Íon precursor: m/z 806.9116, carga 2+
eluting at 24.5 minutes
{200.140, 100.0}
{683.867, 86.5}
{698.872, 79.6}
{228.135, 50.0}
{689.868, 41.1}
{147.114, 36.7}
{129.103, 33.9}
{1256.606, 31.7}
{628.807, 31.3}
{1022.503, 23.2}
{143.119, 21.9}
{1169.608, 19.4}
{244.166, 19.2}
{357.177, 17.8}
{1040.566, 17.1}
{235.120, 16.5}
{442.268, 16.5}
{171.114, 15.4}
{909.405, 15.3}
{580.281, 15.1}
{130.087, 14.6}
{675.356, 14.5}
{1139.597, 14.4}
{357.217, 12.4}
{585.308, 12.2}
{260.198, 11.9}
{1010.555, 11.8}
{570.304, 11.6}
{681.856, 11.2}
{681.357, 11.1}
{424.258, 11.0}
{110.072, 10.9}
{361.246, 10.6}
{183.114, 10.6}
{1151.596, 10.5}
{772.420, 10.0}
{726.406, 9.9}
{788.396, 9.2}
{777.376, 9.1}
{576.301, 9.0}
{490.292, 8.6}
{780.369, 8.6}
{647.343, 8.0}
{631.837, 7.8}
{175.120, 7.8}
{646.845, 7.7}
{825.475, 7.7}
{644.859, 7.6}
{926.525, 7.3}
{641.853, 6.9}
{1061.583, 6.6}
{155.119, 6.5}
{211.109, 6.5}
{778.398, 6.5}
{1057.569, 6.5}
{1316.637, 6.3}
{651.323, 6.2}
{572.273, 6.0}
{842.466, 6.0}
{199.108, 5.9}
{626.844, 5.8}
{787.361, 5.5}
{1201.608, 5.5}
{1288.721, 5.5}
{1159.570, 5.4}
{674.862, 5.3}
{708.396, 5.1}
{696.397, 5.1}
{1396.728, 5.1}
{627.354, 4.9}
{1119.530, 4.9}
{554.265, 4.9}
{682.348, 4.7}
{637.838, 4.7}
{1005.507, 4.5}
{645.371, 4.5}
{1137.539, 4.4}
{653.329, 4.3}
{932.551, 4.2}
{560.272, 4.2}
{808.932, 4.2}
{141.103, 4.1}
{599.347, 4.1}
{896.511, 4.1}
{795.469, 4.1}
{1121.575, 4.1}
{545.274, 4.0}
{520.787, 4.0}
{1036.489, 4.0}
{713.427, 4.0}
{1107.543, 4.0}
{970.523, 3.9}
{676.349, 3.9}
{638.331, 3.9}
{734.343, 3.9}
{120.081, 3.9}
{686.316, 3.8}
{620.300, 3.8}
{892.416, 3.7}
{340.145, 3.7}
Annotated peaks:
y11: 1256.606
y11++: 628.807
y9: 1022.503
y8: 909.405
y10++: 580.281
b3: 357.217
imm. H: 110.072
y7: 780.369
y1: 175.120
y6: 651.323
y10: 1159.570
b12-H2O++: 682.348
y13-NH3++: 734.343
imm. F: 120.081
y12++: 686.316
y11-NH3++: 620.300
Best match: KLDPHLEEQFGSGR
Confidence: 99%
Alternative assignments: none close
Intensity explained: 15%
Bonds covered: 8 of 13
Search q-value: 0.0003
Precursor neutral mass: 1611.809 Da

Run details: Proteins were cut into peptides with trypsin. Ion dissociation was performed by HCD.